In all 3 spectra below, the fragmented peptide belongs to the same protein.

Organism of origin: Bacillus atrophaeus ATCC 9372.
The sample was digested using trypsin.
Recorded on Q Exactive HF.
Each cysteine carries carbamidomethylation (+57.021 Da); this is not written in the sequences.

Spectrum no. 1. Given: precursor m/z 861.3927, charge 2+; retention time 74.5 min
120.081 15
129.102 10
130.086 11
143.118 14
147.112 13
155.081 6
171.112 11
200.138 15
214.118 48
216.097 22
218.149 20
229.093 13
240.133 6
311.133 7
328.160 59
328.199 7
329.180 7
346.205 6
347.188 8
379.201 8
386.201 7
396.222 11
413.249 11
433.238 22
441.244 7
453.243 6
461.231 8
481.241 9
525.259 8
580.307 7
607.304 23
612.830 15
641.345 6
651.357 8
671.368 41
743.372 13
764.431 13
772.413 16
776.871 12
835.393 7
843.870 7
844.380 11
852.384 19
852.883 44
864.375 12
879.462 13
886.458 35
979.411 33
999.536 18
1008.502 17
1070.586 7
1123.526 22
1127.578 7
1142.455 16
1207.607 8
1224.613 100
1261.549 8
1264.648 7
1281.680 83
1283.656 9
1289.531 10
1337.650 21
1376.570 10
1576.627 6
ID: QRSESFEDYFSQAK
Estimated probability: 99%
Close rivals: none found
Ion assignments:
mz,ion
120.081,Imm-F
129.102,y(1)-18
130.086,y(1)-17
147.112,y(1)
200.138,y(2)-18
218.149,y(2)
328.199,y(3)-18
329.180,y(3)-17
346.205,y(3)
433.238,y(4)
580.307,y(5)
743.372,y(6)
852.384,p-18(2+)
852.883,p-17(2+)
864.375,b(7)
979.411,b(8)
1142.455,b(9)
1261.549,a(10)
1289.531,b(10)
1376.570,b(11)
Apparently also in the isolation window: VNNIGPGAINTPINAEK, charge 2, m/z 861.46; its peaks: b(2) 214.118, b(3) 328.160, y(3) 347.188, b(4) 441.244, y(4) 461.231, y(6) 671.368, y(7) 772.413, y(8) 886.458, y(9) 999.536, y(10) 1070.586, y(13) 1281.680

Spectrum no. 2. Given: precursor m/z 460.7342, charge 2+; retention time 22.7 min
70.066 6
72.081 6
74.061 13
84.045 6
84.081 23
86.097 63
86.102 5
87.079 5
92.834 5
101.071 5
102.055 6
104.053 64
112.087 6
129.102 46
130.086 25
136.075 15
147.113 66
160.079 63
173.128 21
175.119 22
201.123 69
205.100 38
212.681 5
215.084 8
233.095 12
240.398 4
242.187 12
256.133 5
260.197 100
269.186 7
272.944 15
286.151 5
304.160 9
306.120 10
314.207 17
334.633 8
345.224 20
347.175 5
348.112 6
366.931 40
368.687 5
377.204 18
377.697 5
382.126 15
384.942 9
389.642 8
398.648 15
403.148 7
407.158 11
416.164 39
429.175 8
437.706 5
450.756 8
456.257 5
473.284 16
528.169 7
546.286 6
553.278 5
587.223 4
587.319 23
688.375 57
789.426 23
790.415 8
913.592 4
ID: MTTNQGLR
Estimated probability: 99%
Close rivals: none found
Ion assignments:
mz,ion
74.061,Imm-T
84.045,Imm-Q-17
86.097,Imm-L/I
101.071,Imm-Q
104.053,Imm-M
112.087,Imm-R-17
175.119,y(1)
205.100,a(2)
215.084,b(2)-18
233.095,b(2)
345.224,y(3)
456.257,y(4)-17
473.284,y(4)
587.319,y(5)
688.375,y(6)
789.426,y(7)

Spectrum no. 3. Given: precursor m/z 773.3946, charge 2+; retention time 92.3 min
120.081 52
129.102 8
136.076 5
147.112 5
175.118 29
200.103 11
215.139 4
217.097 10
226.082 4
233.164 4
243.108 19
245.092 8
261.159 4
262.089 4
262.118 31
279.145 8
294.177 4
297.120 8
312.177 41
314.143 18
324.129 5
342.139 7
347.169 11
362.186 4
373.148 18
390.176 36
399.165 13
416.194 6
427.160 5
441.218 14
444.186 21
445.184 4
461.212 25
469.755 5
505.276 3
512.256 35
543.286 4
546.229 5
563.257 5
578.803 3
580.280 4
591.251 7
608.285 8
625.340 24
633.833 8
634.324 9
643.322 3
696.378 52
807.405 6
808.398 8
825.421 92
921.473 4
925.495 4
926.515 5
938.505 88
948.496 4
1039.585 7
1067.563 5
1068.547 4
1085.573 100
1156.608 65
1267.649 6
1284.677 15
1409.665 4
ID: FNQAFIEAIAEHR
Estimated probability: 99%
Close rivals: none found
Ion assignments:
mz,ion
120.081,Imm-F
175.118,y(1)
200.103,internal QA
233.164,internal FI-28
243.108,internal NQ
245.092,b(2)-17
261.159,internal FI
262.118,b(2)
312.177,y(2)
314.143,internal NQA
347.169,internal QAF
373.148,b(3)-17
390.176,b(3)
441.218,y(3)
444.186,b(4)-17
461.212,b(4)
469.755,y(8)(2+)
512.256,y(4)
543.286,y(9)(2+)
578.803,y(10)(2+)
591.251,b(5)-17
608.285,b(5)
625.340,y(5)
633.833,y(11)-18(2+)
634.324,y(11)-17(2+)
696.378,y(6)
807.405,y(7)-18
808.398,y(7)-17
825.421,y(7)
921.473,y(8)-17
938.505,y(8)
1067.563,y(9)-18
1068.547,y(9)-17
1085.573,y(9)
1156.608,y(10)
1267.649,y(11)-17
1284.677,y(11)

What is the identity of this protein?
Catalase (BATR1942_17545, A0ABM5M350).

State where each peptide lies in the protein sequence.
MTTNQGLR (31-38), QRSESFEDYFSQAK (445-458), FNQAFIEAIAEHR (671-683).

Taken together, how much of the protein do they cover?
covered=35; length=689 residues; coverage=5%